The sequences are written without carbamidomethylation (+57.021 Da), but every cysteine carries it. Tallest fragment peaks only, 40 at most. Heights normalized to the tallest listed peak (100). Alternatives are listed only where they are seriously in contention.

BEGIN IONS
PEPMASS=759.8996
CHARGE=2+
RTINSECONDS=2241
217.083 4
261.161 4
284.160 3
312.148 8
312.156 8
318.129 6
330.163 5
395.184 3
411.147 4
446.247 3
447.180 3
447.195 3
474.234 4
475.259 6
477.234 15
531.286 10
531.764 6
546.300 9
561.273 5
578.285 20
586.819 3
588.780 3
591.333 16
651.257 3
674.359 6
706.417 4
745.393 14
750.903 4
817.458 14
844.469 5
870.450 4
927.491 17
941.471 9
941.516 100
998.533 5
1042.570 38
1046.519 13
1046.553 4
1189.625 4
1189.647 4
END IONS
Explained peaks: 475.259 (y4); 546.300 (y5 +A); 674.359 (y6 +Q); 745.393 (y7 +A); 844.469 (y8 +V); 941.516 (y9 +P); 1042.570 (y10 +T); 1189.625 (y11 +F); 217.083 (b2 +DT); 330.163 (b3 +I); 477.234 (b4 +F); 578.285 (b5 +T); 312.156 (b3-H2O); 750.903 (precursor-H2O++); 261.161 (internal IF)
Suggested sequence: DTIFTPVAQAAQTR (confidence 99%)
Mods: none
Chemical formula: C66H107N19O22
Calculated mass: 1517.7838 Da
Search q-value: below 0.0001
Protein's organism: Caulobacter vibrioides
Precursor neutral mass: 1517.785 Da

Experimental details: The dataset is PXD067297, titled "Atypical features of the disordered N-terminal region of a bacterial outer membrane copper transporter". Taxonomy: Caulobacter vibrioides NA1000. Experimental condition: strain: NA1000; medium: PYE. Digestion: trypsin. Instrument of acquisition: timsTOF Pro.